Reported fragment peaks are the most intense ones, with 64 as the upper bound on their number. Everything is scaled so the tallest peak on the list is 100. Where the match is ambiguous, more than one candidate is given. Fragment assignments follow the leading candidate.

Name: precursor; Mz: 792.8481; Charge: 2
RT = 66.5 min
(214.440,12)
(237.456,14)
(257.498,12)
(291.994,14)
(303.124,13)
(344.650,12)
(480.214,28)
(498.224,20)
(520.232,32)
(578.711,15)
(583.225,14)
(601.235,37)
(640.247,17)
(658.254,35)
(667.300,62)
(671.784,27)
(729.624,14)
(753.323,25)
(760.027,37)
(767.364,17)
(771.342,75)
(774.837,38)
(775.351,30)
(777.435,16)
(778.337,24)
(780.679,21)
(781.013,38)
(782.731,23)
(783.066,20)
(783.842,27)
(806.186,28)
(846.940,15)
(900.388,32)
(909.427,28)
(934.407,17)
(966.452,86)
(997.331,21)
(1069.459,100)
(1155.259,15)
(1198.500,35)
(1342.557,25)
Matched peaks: y4+ 520.232; y5+ +F 667.300; y7+ +IE 909.427; y8+ +G 966.452; y9+ +C 1069.459; y10+ +E 1198.500; y12+ +GS 1342.557; y12++ 671.784; y6-H2O+ 778.337; b5-H2O+ 498.224; b6-H2O+ 601.235; b7-H2O+ 658.254; b8-H2O+ 771.342; b9-H2O+ 900.388; precursor-H2O++ 783.842
Matches:
- ELGSECGIEFDEEK | confident, 99%
Modifications: none
Calculated monoisotopic mass: 1583.6661 Da
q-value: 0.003
Protein match: Dolichyl-diphosphooligosaccharide--protein glycosyltransferase 48 kDa subunit (DDOST, P39656)
Precursor neutral mass: 1583.682 Da

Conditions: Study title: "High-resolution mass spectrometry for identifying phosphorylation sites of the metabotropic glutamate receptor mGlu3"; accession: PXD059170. Sampled organism(s): Homo sapiens. Sample details: strain: HEK293F; material: purified mGlu3-beta-arrestin1-scFv30 protein complex; genotype: co-expression of FLAG-mGlu3, beta-arrestin1-scFv30 and GRK2; medium: SMM293-TII expression medium; time: 48 h post-transfection; extract: Fe-NTA phosphopeptide enrichment of tryptic digest. enzyme=trypsin. The fragmentation method was CID, and the measurements were made on Orbitrap Fusion.